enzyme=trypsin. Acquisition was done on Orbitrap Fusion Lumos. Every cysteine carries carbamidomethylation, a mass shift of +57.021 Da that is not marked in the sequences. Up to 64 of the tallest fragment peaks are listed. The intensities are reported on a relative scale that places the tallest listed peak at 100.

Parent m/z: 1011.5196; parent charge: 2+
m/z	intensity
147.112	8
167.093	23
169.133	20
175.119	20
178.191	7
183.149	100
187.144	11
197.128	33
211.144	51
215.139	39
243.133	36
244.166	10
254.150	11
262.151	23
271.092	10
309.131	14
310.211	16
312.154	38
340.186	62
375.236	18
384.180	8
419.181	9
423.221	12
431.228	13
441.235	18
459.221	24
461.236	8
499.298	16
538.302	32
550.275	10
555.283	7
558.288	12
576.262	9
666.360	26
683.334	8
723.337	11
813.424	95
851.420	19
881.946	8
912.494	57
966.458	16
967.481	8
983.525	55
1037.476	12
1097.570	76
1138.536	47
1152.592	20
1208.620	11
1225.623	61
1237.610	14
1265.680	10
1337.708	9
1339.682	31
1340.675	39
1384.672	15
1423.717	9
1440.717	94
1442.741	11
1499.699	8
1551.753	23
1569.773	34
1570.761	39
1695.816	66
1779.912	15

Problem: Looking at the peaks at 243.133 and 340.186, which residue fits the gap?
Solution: The observed gap, 97.053, agrees with the residue mass of proline (P), 97.053.

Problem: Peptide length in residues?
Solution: The peptide has 17 residues.

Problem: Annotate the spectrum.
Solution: 175.119 is y(1) +R, 262.151 is y(2) +S, 375.236 is y(3) +I, 538.302 is y(4) +Y, 666.360 is y(5) +Q, 813.424 is y(6) +F, 912.494 is y(7) +V, 983.525 is y(8) +A, 1097.570 is y(9) +N, 1225.623 is y(10) +Q, 1339.682 is y(11) +N, 1440.717 is y(12) +T, 1569.773 is y(13) +E, 1779.912 is y(15) +PI, 243.133 is b(2) +LE, 340.186 is b(3) +P, 1208.620 is y(10)-NH3, 1423.717 is y(12)-NH3, 1551.753 is y(13)-H2O, 881.946 is y(15)-NH3²⁺, 215.139 is a(2), 183.149 is internal PI-CO, 211.144 is internal PI, 441.235 is internal PIET, 683.334 is internal PIETNQ, 1340.675 is y(11) isotope

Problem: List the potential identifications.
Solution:
1) LEPIETNQNAVFQYISR [99%]

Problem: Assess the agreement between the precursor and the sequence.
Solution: The error is +1.4 ppm, given a calculated m/z of 1011.5182.

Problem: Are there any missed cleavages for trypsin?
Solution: Missed sites: 0.

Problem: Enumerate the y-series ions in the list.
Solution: y1, y2, y3, y4, y5, y6, y7, y8, y9, y10, y11, y12, y13 and y15.

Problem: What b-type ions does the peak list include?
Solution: b2 and b3.